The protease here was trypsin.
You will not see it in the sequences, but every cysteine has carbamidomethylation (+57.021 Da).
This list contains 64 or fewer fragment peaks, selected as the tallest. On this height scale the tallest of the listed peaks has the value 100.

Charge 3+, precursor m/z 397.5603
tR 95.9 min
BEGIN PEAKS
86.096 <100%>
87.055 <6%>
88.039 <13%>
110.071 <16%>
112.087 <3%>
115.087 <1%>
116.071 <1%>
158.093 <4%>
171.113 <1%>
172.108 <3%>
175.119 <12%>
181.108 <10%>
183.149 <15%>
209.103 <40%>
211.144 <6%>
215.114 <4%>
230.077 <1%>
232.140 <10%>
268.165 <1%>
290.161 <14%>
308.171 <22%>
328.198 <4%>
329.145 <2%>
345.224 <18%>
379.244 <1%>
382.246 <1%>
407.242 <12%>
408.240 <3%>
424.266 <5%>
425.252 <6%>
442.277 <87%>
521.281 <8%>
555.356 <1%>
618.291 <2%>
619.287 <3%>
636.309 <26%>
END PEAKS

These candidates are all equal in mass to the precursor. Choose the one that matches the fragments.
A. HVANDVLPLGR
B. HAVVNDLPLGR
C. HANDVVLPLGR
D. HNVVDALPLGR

Option B, HAVVNDLPLGR.

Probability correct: 99%
Peak assignments:
m/z 175.119: y(1)
m/z 232.140: y(2)
m/z 345.224: y(3)
m/z 442.277: y(4)
m/z 555.356: y(5)
m/z 209.103: b(2)
m/z 308.171: b(3)
m/z 407.242: b(4)
m/z 521.281: b(5)
m/z 636.309: b(6)
m/z 158.093: y(1)-NH3
m/z 215.114: y(2)-NH3
m/z 328.198: y(3)-NH3
m/z 424.266: y(4)-H2O
m/z 425.252: y(4)-NH3
m/z 290.161: b(3)-H2O
m/z 619.287: b(6)-NH3
m/z 181.108: a(2)
m/z 379.244: a(4)
m/z 171.113: internal-AV
m/z 183.149: internal-LP-CO
m/z 211.144: internal-LP
m/z 230.077: internal-ND
m/z 268.165: internal-PLG
m/z 329.145: internal-VND
m/z 86.096: imm L/I
m/z 87.055: imm N
m/z 88.039: imm D
m/z 110.071: imm H
m/z 112.087: imm R-NH3